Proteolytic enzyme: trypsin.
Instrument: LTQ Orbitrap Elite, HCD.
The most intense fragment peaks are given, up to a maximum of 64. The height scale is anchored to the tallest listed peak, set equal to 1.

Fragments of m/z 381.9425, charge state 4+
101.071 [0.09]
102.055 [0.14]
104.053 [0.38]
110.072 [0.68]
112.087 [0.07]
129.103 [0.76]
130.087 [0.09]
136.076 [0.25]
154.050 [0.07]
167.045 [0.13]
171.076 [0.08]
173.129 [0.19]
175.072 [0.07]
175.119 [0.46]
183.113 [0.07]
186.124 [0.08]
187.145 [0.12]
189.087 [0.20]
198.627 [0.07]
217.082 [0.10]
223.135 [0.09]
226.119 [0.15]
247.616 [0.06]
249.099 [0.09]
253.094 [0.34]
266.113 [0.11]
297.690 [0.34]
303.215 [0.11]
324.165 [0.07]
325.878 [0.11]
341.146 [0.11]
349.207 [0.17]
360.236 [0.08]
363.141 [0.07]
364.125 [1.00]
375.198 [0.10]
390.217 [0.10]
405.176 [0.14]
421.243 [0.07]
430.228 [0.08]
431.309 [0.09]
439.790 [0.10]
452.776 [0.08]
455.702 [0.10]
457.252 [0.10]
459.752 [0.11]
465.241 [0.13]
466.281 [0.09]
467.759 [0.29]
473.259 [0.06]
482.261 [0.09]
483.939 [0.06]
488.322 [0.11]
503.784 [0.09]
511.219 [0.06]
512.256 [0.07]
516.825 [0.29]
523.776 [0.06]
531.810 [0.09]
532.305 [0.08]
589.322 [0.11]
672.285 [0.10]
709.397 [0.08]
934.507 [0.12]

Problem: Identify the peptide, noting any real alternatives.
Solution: MSEDKPQDYKKR
ID confidence: firm

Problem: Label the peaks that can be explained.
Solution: 175.119 y1, 104.053 immonium M, 297.690 y4 2+, 467.759 y7 2+, 136.076 immonium Y, 102.055 immonium E, 465.241 y11 3+, 934.507 y7, 341.146 internal-PQD, 303.215 y2, 589.322 y9 2+, 431.309 y3, 101.071 immonium Q, 531.810 y8 2+, 709.397 y5, 112.087 immonium R-NH3

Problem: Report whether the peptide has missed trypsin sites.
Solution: The chain stayed uncut after K10 and K11, which makes 2.

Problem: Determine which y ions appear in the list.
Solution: y1, y2, y3, y4, y5, y7, y8, y9 and y11.